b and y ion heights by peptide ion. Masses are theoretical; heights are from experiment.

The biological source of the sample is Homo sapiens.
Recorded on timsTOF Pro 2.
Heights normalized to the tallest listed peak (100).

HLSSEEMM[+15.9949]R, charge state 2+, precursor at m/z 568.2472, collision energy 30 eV
251.15=56% b2+; 338.18=50% b3+; 798.31=9% y6+; 814.34=34% b7+; 885.34=100% y7+; 998.43=84% y8+

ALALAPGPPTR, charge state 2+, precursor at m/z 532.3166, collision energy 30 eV
256.17=17% b3+; 369.25=10% b4+; 440.29=10% b5+; 470.27=7% y4+; 527.29=6% y5+; 537.34=1% b6+; 624.35=100% y6+; 695.38=30% y7+; 808.47=30% y8+; 879.50=15% y9+;
889.51=3% b10+; 992.59=10% y10+

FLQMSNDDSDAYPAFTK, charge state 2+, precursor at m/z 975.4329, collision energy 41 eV
261.16=29% b2+; 389.22=59% b3+; 466.27=26% y4+; 563.32=100% y5+; 607.29=40% b5+; 721.33=45% b6+; 726.38=30% y6+; 797.42=36% y7+; 912.45=36% y8+; 951.39=16% b8+;
1229.53=26% y11+; 1387.55=22% b12+; 1430.61=7% y13+

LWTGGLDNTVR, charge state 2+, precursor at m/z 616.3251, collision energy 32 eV
274.19=6% y2+; 300.17=21% b2+; 375.24=3% y3+; 401.22=5% b3+; 458.24=6% b4+; 489.28=5% y4+; 515.26=1% b5+; 604.30=6% y5+; 628.35=3% b6+; 717.39=13% y6+;
743.37=6% b7+; 774.41=11% y7+; 831.43=48% y8+; 857.42=2% b8+; 932.48=100% y9+; 958.46=3% b9+; 1118.56=5% y10+

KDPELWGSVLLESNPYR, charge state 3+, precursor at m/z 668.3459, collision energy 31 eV
341.18=35% b3+; 383.18=54% y6++; 385.20=58% b6++; 435.24=65% y3+; 457.22=52% b8++; 496.26=39% y8++; 506.76=26% b9++; 549.28=58% y4+; 563.30=71% b10++; 583.31=68% b5+;
617.82=70% y11++; 619.84=39% b11++; 636.31=81% y5+; 684.36=59% b12++; 765.35=100% y6+; 769.39=24% b6+; 826.41=32% b7+; 878.44=97% y7+; 880.45=22% y15++; 913.44=16% b8+;
991.52=80% y8+; 1012.51=51% b9+; 1090.59=45% y9+; 1125.59=34% b10+

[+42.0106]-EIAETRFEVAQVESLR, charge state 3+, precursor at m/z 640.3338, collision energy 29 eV
401.72=20% y7++; 509.75=46% b8++; 559.28=42% b9++; 589.31=31% y10++; 658.83=30% b11++; 802.44=100% y7+; 889.44=83% b7+; 901.51=38% y8+; 1018.48=31% b8+; 1117.55=38% b9+

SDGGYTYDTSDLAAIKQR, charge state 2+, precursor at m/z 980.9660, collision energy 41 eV
431.27=31% y3+; 480.17=45% b5+; 581.22=73% b6+; 615.39=71% y5+; 686.43=83% y6+; 744.28=77% b7+; 799.51=14% y7+; 859.31=88% b8+; 914.54=66% y8+; 960.36=26% b9+;
1001.57=53% y9+; 1102.62=83% y10+; 1162.42=100% b11+; 1217.65=13% y11+; 1275.50=13% b12+; 1380.71=29% y12+

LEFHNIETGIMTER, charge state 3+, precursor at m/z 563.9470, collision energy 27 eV
304.16=30% y2+; 321.16=62% b5++; 325.17=37% y5++; 404.21=36% y7++; 405.21=48% y3+; 442.22=40% b7++; 521.25=29% b9++; 527.26=21% b4+; 536.25=100% y4+; 577.80=25% b10++;
641.30=63% b5+; 649.33=23% y5+; 706.36=83% y6+; 724.35=66% y12++; 754.39=46% b6+; 758.36=32% b13++; 807.40=64% y7+; 883.43=59% b7+; 936.45=32% y8+; 984.48=12% b8+;
1041.50=35% b9+; 1154.58=13% b10+

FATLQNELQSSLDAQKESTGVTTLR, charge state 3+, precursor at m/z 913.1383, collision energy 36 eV
561.30=100% b5+; 589.37=31% y5+; 645.85=59% y12++; 675.35=64% b6+; 703.37=73% y13++; 747.44=36% y7+; 803.43=63% y15++; 804.39=79% b7+; 846.94=85% y16++; 910.97=40% y17++;
917.47=28% b8+; 1032.03=76% y19++; 1089.06=31% y20++; 1153.09=45% y21++

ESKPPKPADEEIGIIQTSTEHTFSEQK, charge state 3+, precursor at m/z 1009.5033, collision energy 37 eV
638.31=72% y5+; 876.42=51% y7+; 961.00=66% b18++; 1005.46=29% y8+; 1011.52=47% b19++; 1039.01=60% y18++; 1341.67=100% y24++; 1378.68=37% b13+

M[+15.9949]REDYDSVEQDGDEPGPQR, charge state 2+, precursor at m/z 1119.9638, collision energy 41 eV
554.30=81% y5+; 683.35=88% y6+; 826.30=100% b6+; 855.40=80% y8+; 970.42=75% y9+

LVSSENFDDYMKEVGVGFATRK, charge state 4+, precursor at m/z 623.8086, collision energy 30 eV
213.16=64% b2+; 311.69=50% y5++; 404.26=34% y3+; 418.24=40% y8++; 467.78=33% y9++; 475.30=25% y4+; 516.27=44% b5+; 596.35=46% y11++; 622.37=8% y5+; 661.87=29% y12++;
679.39=64% y6+; 743.40=43% y13++; 778.46=7% y7+; 800.91=26% y14++; 829.37=24% b14++; 835.48=43% y8+; 857.89=33% b15++; 858.42=45% y15++; 892.40=40% b8+; 931.96=100% y16++;
934.55=23% y9+; 935.93=43% b17++; 988.98=30% y17++; 1044.98=35% b19++; 1053.50=7% y18++; 1063.59=7% y10+; 1140.53=24% y20++